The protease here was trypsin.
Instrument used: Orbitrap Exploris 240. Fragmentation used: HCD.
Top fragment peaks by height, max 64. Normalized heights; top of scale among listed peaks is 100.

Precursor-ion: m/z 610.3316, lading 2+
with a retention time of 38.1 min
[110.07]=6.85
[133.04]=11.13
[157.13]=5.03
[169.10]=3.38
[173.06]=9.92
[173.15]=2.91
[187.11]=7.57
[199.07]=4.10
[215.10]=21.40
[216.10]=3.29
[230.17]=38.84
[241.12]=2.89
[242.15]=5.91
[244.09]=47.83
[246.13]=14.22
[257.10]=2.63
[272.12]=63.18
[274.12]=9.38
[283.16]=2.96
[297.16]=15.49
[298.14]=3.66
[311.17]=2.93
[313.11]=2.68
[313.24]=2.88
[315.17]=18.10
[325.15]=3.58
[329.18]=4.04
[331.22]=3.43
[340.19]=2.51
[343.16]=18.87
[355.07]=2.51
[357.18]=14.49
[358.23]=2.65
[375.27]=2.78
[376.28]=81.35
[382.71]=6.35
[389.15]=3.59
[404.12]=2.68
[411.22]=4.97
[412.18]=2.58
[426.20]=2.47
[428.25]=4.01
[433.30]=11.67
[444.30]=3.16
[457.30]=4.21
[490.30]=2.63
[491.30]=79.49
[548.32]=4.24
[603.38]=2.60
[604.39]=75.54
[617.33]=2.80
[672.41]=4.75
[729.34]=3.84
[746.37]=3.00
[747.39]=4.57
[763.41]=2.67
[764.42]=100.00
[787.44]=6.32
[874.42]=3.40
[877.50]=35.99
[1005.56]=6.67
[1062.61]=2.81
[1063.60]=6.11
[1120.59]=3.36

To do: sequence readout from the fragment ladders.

The uncharged mass of the precursor at m/z 610.3316 (2+) is 1218.649 Da.

y ladder, starting at 19.018 for water plus a proton, read from the C-terminus:
y1 376.28: +357.26 = K(+229.16)
y2 491.30: +115.02 = D
y3 604.39: +113.09 = L/I
y4 764.42: +160.03 = C(+57.02)
y5 877.50: +113.08 = L/I
y 1005.56: +128.06 = tentatively Q, or A + G, order unknown
y 1120.59: +115.03 = D
From the last y ion up to MH+: 99.07 = V

b ladder as read from the N-terminus, with a proton (1.007) as the base:
b2 215.10: +214.09 = tentatively D + V, order unknown
b3 272.12: +57.02 = G
b4 343.16: +71.04 = A

The matching sequence is VDGALC(cam)LDK(tmt), which has a calculated mass of 1218.648 Da. Caveat: nothing in these steps tells L from I.

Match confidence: 0.99
Peak labels:
  376.28 y1
  491.30 y2
  604.39 y3
  764.42 y4
  382.71 y4^2+
  877.50 y5
  1005.56 y7
  1120.59 y8
  215.10 b2
  272.12 b3
  343.16 b4
  747.39 y4-NH3
  325.15 b4-H2O
  187.11 a2
  315.17 a4
  173.06 internal-DG
  242.15 internal-GAL
  244.09 internal-DGA
  246.13 internal-LC(cam)-CO
  274.12 internal-LC(cam)
  357.18 internal-DGAL
  389.15 internal-C(cam)LD
  133.04 imm C(cam)
  230.17 whole tag